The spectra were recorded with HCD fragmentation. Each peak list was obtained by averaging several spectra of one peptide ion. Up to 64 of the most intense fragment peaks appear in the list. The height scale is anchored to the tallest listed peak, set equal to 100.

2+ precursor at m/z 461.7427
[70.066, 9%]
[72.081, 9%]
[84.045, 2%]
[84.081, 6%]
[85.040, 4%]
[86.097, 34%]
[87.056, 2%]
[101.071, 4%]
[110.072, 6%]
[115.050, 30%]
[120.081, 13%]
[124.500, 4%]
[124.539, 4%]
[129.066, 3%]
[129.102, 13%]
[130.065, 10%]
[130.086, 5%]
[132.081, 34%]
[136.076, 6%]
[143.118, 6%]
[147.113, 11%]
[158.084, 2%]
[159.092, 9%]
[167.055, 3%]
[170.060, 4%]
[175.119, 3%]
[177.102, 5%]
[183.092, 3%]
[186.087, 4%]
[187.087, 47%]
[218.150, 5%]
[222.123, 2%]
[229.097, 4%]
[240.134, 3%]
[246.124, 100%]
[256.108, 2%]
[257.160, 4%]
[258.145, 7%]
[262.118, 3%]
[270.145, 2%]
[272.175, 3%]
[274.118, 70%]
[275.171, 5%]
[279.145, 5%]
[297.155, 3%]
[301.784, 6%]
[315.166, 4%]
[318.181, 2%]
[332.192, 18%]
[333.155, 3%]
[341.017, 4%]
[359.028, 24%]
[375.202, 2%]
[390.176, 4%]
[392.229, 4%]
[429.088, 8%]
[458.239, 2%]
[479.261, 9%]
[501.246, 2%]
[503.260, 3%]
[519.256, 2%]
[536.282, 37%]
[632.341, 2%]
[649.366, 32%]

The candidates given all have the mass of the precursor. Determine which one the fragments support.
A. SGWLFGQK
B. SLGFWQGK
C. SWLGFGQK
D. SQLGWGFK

SWLGFGQK (C). Matching the b and y ions to the spectrum gives 5 for A, 3 for B, 8 for C and 1 for D.

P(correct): 99%
Ion assignments:
ion	m/z
imm(Q-NH3)	84.045
imm(K-NH3)	84.081
imm(L/I)	86.097
imm(Q)	101.071
imm(F)	120.081
y1-H2O	129.102
y1-NH3	130.086
y1	147.113
imm(W)	159.092
internal GQ	186.087
y4²⁺	240.134
a2	246.124
b2-H2O	256.108
y2-H2O	257.160
y2-NH3	258.145
internal GFG	262.118
b2	274.118
y2	275.171
y3-NH3	315.166
internal LGF	318.181
y3	332.192
internal FGQ	333.155
internal LGFG	375.202
internal GFGQ	390.176
y4	479.261
y5-NH3	519.256
y5	536.282
y6-NH3	632.341
y6	649.366